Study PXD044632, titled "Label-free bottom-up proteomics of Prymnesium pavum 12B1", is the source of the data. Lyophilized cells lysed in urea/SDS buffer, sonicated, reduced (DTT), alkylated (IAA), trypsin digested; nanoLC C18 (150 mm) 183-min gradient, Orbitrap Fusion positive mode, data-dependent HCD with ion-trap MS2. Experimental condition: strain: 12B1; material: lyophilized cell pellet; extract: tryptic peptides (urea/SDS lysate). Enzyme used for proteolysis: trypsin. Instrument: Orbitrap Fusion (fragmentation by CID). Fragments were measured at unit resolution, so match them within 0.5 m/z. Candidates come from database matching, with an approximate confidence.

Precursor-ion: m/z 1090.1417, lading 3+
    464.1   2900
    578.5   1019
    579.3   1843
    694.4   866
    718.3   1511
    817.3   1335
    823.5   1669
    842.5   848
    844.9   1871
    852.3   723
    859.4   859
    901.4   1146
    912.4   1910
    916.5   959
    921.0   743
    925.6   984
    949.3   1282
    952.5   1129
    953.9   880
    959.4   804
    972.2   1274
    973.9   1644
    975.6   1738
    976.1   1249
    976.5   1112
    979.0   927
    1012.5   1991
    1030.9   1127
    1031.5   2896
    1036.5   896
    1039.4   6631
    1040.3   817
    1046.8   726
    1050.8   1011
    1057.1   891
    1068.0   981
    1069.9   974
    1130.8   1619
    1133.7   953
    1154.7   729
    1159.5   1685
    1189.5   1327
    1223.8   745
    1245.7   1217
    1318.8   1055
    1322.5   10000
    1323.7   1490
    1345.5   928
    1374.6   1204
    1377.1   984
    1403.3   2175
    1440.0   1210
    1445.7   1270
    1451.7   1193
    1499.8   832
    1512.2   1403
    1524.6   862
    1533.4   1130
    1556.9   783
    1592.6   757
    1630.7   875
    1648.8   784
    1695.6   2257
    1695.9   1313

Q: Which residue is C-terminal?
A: Arginine, i.e. R.

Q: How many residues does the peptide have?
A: 30 residues long.

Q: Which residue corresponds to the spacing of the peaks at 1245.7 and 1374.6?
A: The residue matching the gap of 128.9 is glutamate (E), residue mass 129.0.

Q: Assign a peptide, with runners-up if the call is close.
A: KGTTQSDEALVDEAKDEEPADSEEDDFAAR (confidence 99%)

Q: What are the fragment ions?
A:
mz,ion
1322.5,y12
1039.4,y9
464.1,y4
1031.5,b10
1695.6,y15
1403.3,b26++
1012.5,y18++
912.4,y16++
844.9,b16++
579.3,y5
1159.5,b22++
823.5,y7
973.9,b18++
718.3,b7
1323.7,y12 13C
1512.2,b28++
1445.7,b14
1245.7,b12
1374.6,b13
1451.7,y13
901.4,b9-NH3
952.5,y8
1377.1,y25++
1069.9,y19++
1345.5,b25++
694.4,y6
1040.3,y9 13C
1556.9,b15-NH3
1223.8,b23++
1154.7,y10

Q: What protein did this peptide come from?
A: PPM-type phosphatase domain-containing protein (AB1Y20_015142, A0AB34JXN6), residues 439 to 468.

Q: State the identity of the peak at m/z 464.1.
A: m/z 464.1 is labelled y4, which refers to the last 4 residues (FAAR), charge 1+.

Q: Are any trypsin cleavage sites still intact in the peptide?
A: The enzyme failed to cut after K1 and K15, giving a count of 2.